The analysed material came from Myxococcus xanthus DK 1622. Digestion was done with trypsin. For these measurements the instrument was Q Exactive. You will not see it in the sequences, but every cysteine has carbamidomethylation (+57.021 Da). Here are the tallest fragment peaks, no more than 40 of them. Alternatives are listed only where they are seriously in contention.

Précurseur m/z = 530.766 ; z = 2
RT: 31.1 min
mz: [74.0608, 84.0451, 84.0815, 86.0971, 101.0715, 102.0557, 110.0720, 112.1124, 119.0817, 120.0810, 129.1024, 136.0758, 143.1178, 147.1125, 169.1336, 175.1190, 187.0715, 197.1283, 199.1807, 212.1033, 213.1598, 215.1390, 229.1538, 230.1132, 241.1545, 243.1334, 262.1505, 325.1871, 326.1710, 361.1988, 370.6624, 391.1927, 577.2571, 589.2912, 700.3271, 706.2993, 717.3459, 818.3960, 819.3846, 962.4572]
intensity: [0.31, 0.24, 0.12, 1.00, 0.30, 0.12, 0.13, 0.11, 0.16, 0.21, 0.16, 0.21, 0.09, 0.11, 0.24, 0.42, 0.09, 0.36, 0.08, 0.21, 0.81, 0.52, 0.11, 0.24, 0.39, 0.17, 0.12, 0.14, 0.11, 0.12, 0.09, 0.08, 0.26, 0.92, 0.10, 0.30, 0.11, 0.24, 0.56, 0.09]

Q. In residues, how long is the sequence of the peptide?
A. Residue count: 8.

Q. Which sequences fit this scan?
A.
* ELTQPMWR | 0.99

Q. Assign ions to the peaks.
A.
ion	m/z
imm(T)	74.0608
imm(E-H2O)	84.0451
imm(L/I)	86.0971
imm(Q)	101.0715
a1	102.0557
y1	175.1190
a2	215.1390
b2	243.1334
b3-H2O	326.1710
y2	361.1988
y4	589.2912
b6	700.3271
y5	717.3459
y6	818.3960